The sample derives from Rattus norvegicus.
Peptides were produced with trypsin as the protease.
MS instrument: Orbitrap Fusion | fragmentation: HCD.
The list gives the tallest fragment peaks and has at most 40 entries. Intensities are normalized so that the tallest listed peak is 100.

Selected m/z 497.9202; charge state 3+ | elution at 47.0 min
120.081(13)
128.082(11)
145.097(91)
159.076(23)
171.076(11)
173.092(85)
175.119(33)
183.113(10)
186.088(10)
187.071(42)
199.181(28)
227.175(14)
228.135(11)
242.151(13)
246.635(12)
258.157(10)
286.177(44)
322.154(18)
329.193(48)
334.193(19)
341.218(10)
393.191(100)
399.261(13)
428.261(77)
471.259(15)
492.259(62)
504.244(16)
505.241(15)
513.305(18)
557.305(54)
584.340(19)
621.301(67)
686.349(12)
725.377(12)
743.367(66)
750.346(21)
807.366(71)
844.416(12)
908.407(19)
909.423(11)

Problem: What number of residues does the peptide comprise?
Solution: It contains 14 residues.

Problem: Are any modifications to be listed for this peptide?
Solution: Yes. On the peptide: oxidation on M13.

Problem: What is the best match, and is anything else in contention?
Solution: TALINATGEEVAM(ox)R
Conf.: 99%
Also possible: none close

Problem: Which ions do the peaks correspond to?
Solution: 145.10 (a2); 159.08 (internal TG); 173.09 (b2); 175.12 (y1); 186.09 (internal NA); 187.07 (internal GE); 199.18 (internal LI-CO); 227.18 (internal LI); 228.14 (internal IN); 246.64 (y4²⁺); 258.16 (y2-CH4SO); 286.18 (b3); 322.15 (y2); 329.19 (y3-CH4SO); 341.22 (internal LIN); 393.19 (y3); 399.26 (b4); 428.26 (y4-CH4SO); 492.26 (y4); 513.31 (b5); 557.31 (y5-CH4SO); 584.34 (b6); 621.30 (y5); 686.35 (y6-CH4SO); 725.38 (b8-NH3); 743.37 (y7-CH4SO); 750.35 (y6); 807.37 (y7); 844.42 (y8-CH4SO); 908.41 (y8)